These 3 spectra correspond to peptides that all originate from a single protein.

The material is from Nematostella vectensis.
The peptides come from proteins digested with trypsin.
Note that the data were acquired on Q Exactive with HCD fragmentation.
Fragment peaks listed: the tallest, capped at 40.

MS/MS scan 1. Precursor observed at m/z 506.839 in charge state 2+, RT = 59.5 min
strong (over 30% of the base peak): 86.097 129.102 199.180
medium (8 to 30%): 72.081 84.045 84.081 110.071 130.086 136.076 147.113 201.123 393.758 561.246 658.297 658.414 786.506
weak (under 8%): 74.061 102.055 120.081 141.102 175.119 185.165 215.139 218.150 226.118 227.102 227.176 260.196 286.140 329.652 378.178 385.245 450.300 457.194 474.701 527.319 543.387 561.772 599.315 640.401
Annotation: 147.113 [y1 +K], 260.196 [y2 +I], 543.387 [y5 +GLI], 658.414 [y6 +D], 786.506 [y7 +K], 393.758 [y7²⁺], 450.300 [y8²⁺ +I], 227.176 [b2 +LI], 527.319 [b5 +KDG], 640.401 [b6 +L], 129.102 [y1-H2O], 130.086 [y1-NH3], 385.245 [y7-NH3²⁺], 199.180 [a2], 286.140 [internal DGL], 84.081 [imm(K-NH3)], 86.097 [imm(L/I)]
Shortlist:
1. LIKDGLIIK (probable)

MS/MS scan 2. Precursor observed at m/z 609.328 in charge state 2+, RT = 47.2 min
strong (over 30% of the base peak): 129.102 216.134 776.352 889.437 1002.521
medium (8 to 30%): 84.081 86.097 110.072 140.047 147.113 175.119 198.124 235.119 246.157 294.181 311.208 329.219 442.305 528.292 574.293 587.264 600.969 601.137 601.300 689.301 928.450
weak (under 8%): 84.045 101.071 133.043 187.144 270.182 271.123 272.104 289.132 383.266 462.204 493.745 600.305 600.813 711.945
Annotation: 175.119 [y1 +R], 246.157 [y2 +A], 574.293 [y5 +QAE], 776.352 [y7 +SD], 889.437 [y8 +L], 1002.521 [y9 +L], 216.134 [b2 +SK], 329.219 [b3 +L], 442.305 [b4 +L], 198.124 [b2-H2O], 311.208 [b3-H2O], 600.813 [precursor-NH3²⁺], 84.045 [imm(E-H2O)], 84.081 [imm(K-NH3)], 86.097 [imm(L/I)], 101.071 [imm(Q)]
Shortlist:
1. SKLLSDQAEAR (confident)

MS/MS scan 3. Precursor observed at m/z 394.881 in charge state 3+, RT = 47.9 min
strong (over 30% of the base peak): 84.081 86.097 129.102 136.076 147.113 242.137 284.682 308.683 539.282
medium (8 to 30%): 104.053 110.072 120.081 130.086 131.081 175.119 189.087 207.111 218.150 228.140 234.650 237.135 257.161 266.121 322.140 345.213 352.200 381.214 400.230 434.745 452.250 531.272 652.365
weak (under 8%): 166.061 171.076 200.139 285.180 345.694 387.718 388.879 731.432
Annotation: 147.113 [y1 +K], 218.150 [y2 +A], 381.214 [y3 +Y], 452.250 [y4 +A], 539.282 [y5 +S], 652.365 [y6 +L], 400.230 [b3 +RKD], 531.272 [b4 +M], 129.102 [y1-H2O], 130.086 [y1-NH3], 200.139 [y2-H2O], 388.879 [precursor-H2O³⁺], 322.140 [internal SAY], 84.081 [imm(K-NH3)], 86.097 [imm(L/I)], 104.053 [imm(M)], 136.076 [imm(Y)]
Shortlist:
1. RKDMLSAYAK (confident)

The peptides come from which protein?
Ribosomal protein L19 (NEMVEDRAFT_v1g248539, A7T1P0).

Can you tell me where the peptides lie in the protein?
LIKDGLIIK (44-52), SKLLSDQAEAR (152-162), RKDMLSAYAK (181-190).

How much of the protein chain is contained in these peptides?
Out of 196 residues, 30; that is 15%.